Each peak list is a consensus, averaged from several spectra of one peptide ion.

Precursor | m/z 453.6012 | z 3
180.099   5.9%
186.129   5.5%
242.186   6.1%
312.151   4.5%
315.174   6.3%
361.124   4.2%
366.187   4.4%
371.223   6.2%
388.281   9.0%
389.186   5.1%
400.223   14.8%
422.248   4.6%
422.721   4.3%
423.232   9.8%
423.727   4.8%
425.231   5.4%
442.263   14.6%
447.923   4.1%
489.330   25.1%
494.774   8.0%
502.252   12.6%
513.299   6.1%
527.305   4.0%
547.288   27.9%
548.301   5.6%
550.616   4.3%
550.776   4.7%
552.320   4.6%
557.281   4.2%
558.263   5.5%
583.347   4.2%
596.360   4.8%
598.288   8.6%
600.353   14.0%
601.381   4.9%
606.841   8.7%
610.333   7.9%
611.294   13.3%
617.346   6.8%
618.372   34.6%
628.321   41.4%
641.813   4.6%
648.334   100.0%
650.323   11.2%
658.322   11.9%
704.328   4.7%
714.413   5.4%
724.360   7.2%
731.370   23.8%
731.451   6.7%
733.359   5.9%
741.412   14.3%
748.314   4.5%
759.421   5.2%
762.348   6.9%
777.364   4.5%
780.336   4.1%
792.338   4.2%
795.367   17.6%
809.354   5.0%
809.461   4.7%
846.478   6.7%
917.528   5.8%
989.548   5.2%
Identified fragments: 388.28 y3 +LKK, 489.33 y4 +T, 618.37 y5 +E, 731.45 y6 +I, 846.48 y7 +D, 423.73 y7^2, 917.53 y8 +A, 494.77 y9^2 +A, 371.22 b3 +KEL, 442.26 b4 +A, 513.30 b5 +A, 628.32 b6 +D, 741.41 b7 +I, 606.84 b11^2, 186.13 y3-NH3^2, 600.35 y5-H2O, 714.41 y6-NH3, 425.23 b4-NH3, 610.33 b6-H2O, 611.29 b6-NH3, 724.36 b7-NH3, 447.92 precursor-NH3^3
ID: KELAADIETLKK, near certain
Modifications: none | Molecular formula: C60H107N15O20 | Calculated monoisotopic mass: 1357.7817 Da | Share of listed intensity explained: 39% | Backbone bonds with an ion: 8 of 11

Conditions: Source organism: Zea mays. For these spectra the fragmentation method was CID.